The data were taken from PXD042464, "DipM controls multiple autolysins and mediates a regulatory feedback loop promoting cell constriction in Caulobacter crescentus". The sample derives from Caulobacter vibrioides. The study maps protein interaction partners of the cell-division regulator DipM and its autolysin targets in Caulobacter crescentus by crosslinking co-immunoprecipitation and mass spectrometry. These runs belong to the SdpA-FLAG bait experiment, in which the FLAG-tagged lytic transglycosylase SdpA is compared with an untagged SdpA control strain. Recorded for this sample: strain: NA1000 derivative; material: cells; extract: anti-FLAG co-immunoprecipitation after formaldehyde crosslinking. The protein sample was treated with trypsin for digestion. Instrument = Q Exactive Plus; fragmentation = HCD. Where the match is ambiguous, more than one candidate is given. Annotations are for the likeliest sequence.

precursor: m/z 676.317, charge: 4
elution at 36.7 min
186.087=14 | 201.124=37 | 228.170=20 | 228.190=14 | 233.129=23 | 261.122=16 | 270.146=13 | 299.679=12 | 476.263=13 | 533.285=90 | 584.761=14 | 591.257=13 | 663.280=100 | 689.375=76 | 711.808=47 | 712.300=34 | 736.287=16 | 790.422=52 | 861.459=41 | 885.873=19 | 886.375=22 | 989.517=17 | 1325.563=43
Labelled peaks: int QG 186.087 | int PY-CO 233.129 | int PY 261.122 | y4 476.263 | y5 533.285 | b11++ 663.280 | y7 689.375 | b12++ 711.808 | b6 736.287 | y8 790.422 | y9 861.459 | b15++ 885.873 | b15++ M+1 886.375 | y11 989.517 | b11 1325.563
Peptide: MESHNHPSYIEPYQGAATGVGGIMR
Probability correct: 90%
Other candidates: n/a
Bond coverage: 10 of 24
Protein match: Phosphoribosylformylglycinamidine synthase subunit PurL (purL, Q9A5F0)
Location: 95-119
Order not fixed by the main ion series: M1-H6, P7-E11, Y13-Q14, G19-V20, G22-R25